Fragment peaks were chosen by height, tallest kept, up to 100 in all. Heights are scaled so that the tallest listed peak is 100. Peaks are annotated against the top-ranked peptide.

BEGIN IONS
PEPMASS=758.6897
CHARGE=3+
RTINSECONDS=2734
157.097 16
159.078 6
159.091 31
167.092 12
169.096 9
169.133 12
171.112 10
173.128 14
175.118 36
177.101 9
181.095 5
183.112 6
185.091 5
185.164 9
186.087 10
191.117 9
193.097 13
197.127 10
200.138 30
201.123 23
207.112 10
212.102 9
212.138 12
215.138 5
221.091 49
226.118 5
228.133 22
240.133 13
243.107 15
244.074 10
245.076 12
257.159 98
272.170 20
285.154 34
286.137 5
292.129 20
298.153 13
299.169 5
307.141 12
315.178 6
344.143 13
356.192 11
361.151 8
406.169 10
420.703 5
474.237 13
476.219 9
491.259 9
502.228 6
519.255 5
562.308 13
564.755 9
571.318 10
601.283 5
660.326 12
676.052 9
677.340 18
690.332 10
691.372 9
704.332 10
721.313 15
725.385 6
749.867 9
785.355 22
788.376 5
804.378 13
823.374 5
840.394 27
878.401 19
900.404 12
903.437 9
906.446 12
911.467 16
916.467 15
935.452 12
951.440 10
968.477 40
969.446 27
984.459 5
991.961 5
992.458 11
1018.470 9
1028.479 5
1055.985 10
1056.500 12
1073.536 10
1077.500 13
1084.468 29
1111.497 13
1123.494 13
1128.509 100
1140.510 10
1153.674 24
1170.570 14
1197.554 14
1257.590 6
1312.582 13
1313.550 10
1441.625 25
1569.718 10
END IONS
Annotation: y2+ +C(+57.02)K (307.141) | y4+ +RV (562.308) | y5+ +D (677.340) | y6+ +Y (840.394) | y6++ (420.703) | y7+ +E (969.446) | y8+ +D (1084.468) | y9+ +I (1197.554) | y10+ +D (1312.582) | y11+ +E (1441.625) | y11++ (721.313) | y12+ +K (1569.718) | y12++ (785.355) | y13++ +W (878.401) | y15++ +NL (991.961) | y17++ +GA (1055.985) | y17+++ (704.332) | b2+ +YG (221.091) | b3+ +A (292.129) | b4+ +N (406.169) | b5+ +L (519.255) | b9+ (1077.500) | b16++ (984.459) | y6-NH3+ (823.374) | y7-H2O+ (951.440) | y7-H2O++ (476.219) | y16-H2O++ (1018.470) | b5-NH3+ (502.228) | a2+ (193.097) | a5+ (491.259) | int GAN (243.107) | int ANL (299.169) | int DID (344.143) | int GANL (356.192) | W immonium (159.091) | y15++ isotope (992.458)
Putative IDs: {"YGANLWKEDIDEYDRVC(+57.02)K": 0.99}
Elemental formula: C100H148N26O33S; Calculated mass: 2273.0423 Da; Error: +2.2 ppm; Share of listed intensity explained: 35%; Bond coverage: 15 of 17; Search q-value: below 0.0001; Protein: Phosphoadenosine phosphosulphate reductase domain-containing protein (PHATR_25956, B5Y5U1); Protein positions: 159-176; Organism: Phaeodactylum tricornutum

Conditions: The sample analysed here came from Phaeodactylum tricornutum. Conditions of this sample: material: cells. Peptides were produced with trypsin as the protease. Instrument used: Q Exactive Plus.